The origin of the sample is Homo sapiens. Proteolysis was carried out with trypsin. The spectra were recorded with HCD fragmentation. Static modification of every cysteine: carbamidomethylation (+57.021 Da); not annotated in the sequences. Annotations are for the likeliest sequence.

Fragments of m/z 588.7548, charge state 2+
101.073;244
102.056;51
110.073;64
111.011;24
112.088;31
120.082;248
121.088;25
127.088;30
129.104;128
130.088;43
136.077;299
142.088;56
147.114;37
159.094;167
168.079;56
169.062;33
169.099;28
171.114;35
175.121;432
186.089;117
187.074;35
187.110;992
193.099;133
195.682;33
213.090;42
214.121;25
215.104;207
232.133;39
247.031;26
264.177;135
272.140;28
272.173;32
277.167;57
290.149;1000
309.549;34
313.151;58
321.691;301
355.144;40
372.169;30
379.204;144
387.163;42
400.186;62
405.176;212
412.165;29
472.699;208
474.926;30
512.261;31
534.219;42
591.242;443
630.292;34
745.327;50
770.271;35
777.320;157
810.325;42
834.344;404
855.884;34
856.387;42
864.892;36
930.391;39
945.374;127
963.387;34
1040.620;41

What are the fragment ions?
175.121 is y1 +R; 290.149 is y2 +D; 405.176 is y3 +N[Deamidated]; 534.219 is y4 +E; 591.242 is y5 +G; 777.320 is y6 +W; 834.344 is y7 +G; 215.104 is b2 +DV; 400.186 is b4 +QG; 272.140 is y2-H2O; 387.163 is y3-H2O; 945.374 is y8-NH3; 472.699 is y8-H2O^2; 187.110 is a2; 169.062 is int(GE-H2O); 186.089 is int(QG); 187.074 is int(GE); 372.169 is int(QGW); 101.073 is immonium Q; 102.056 is immonium E; 112.088 is immonium R-NH3; 159.094 is immonium W

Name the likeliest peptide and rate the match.
1) DVQGWGEN[Deamidated]DR - almost certain